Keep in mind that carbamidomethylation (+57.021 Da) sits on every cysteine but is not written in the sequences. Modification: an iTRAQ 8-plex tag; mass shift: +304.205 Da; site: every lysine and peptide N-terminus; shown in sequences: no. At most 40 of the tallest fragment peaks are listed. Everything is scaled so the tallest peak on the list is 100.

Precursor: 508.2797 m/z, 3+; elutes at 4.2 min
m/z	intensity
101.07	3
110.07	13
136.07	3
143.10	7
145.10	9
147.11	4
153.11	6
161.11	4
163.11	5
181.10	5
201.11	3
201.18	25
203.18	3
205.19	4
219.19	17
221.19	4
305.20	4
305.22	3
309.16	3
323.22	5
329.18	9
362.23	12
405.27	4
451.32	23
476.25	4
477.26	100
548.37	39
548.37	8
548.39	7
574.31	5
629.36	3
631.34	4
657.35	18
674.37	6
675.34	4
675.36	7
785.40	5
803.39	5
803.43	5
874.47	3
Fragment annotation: y1 +K at 451.32 | y2 +P at 548.37 | b1 +G at 362.23 | b2 +D at 477.26 | b3 +P at 574.31 | b4 +T at 675.36 | b5 +Q at 803.43 | b6 +A at 874.47 | b4-H2O at 657.35 | b5-H2O at 785.40 | imm(Q) at 101.07
Sequences that fit:
- GDPTQATPK | very high
Calculated mass: 1521.8612 Da; Bond coverage: 8 of 8; Protein: Tyrosinase copper-binding domain-containing protein (Ahy_B03g063277, A0A444ZWV1); Taxon: Arachis hypogaea; Measured neutral mass: 1521.817 Da; Order not shown by the fragments: none

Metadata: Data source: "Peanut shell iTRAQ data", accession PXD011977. The sample was prepared from Arachis hypogaea. Recorded for this sample: run type: fraction series; material: shell; extract: high-pH reversed-phase peptide fraction; itraq channels: mixed treatment conditions. Protease: trypsin. What were the spectra measured on? TripleTOF 5600.